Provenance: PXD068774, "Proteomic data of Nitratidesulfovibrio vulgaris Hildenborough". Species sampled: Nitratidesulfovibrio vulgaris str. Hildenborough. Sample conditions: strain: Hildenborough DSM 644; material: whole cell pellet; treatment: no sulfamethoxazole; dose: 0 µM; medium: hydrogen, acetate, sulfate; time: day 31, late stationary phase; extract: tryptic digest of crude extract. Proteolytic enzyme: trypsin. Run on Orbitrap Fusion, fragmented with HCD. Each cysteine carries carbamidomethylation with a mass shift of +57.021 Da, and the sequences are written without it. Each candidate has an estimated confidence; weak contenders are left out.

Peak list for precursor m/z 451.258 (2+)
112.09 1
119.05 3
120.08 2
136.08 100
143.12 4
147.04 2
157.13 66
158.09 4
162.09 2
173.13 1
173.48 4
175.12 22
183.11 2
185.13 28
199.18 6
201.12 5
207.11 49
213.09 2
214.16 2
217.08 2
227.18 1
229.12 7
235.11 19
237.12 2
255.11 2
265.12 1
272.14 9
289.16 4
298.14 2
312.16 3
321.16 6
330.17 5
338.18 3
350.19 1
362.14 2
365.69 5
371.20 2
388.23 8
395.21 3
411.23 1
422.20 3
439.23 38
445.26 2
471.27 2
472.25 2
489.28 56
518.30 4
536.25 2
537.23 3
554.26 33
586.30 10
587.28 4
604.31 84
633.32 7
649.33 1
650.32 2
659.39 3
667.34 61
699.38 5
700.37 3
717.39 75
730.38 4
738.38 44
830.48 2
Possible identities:
* ALIDTVNR: confident, 99%
Explained intensity: 50%
Cleavages seen: 7 of 7
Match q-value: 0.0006
Source protein: Large ribosomal subunit protein uL1 (rplA, Q727D0)
Position in protein: 191-198
Residues the ladder does not order: none
Assignments: immonium R-NH3 112.09; a2 157.13; y1-NH3 158.09; internal TV-CO 173.13; y1 175.12; internal TV-H2O 183.11; b2 185.13; internal LI-CO 199.18; internal TV 201.12; internal DT 217.08; internal LI 227.18; internal ID 229.12; y2-NH3 272.14; y2 289.16; internal IDT-H2O 312.16; internal IDT 330.17; y6-H2O^2 350.19; y3-NH3 371.20; y3 388.23; y4-H2O 471.27; y4-NH3 472.25; y4 489.28; y5-H2O 586.30; y5-NH3 587.28; y5 604.31; y6-H2O 699.38; y6-NH3 700.37; y6 717.39; y7 830.48
Looks chimeric with: YALDTYR (2+), giving b2 235.11; y2 338.18; y3 439.23; y4 554.26; y5 667.34; y6 738.38